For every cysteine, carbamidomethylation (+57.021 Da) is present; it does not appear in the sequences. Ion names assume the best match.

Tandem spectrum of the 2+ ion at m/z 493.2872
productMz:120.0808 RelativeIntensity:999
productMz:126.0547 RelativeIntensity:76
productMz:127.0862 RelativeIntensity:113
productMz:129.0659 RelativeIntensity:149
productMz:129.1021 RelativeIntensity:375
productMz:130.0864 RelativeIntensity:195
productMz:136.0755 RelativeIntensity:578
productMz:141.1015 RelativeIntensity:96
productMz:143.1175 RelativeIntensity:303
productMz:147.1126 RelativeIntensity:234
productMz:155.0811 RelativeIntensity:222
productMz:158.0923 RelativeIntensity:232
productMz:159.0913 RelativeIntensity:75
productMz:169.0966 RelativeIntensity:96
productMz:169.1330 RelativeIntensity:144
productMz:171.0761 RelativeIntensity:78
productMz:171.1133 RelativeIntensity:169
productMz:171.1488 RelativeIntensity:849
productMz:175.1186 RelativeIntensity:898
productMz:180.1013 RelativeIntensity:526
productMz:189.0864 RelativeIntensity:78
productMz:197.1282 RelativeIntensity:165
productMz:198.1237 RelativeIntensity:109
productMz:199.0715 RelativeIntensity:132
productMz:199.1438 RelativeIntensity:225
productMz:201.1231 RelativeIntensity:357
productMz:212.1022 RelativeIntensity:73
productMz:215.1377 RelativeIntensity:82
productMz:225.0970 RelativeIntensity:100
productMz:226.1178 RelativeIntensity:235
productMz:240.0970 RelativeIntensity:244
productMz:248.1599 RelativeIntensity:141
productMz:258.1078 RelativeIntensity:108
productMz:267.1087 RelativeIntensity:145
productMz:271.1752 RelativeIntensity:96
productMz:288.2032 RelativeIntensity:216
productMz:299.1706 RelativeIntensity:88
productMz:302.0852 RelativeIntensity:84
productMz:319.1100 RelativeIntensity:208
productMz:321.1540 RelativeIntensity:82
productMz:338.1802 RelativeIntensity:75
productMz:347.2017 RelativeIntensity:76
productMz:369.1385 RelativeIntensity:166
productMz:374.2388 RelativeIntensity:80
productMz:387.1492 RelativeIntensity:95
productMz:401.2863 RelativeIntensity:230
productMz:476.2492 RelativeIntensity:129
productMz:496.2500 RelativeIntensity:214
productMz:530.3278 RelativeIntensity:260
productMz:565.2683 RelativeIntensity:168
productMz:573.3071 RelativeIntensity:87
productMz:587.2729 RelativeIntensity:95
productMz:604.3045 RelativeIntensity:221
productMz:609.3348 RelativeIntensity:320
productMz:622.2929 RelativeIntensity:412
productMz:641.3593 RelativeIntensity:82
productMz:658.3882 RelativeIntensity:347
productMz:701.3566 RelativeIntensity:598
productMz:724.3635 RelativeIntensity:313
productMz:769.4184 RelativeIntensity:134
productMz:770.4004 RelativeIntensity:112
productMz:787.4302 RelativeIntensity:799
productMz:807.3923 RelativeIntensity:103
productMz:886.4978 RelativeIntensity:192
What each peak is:
- y1-NH3, 158.0923
- a2, 171.1488
- y1, 175.1186
- b2, 199.1438
- y2-NH3, 271.1752
- y2, 288.2032
- int. EQE-H2O, 369.1385
- int. EQE, 387.1492
- y3, 401.2863
- y4, 530.3278
- y5-NH3, 641.3593
- y5, 658.3882
- y6-H2O, 769.4184
- y6-NH3, 770.4004
- y6, 787.4302
- y7, 886.4978
First choice: VVEQEILR - high, 99%
Mods: none | Chemical formula: C43H76N12O14 | Calculated mass: 984.5604 Da | Backbone bonds with an ion: 7 of 7 | From protein: Lipid A biosynthesis acyltransferase (htrB, B4EYY3) | Residues: 276-283 | Taxon: Proteus mirabilis | Precursor neutral mass: 984.560 Da

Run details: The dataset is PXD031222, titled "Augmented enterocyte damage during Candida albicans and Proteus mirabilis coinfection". The study covers Candida albicans and Proteus mirabilis HI4320. The sample: strain: HI4320; medium: KBM cell culture medium; treatment: none (unconditioned medium); time: 5 h. Proteolysis: trypsin. Spectra were acquired on Q Exactive HF.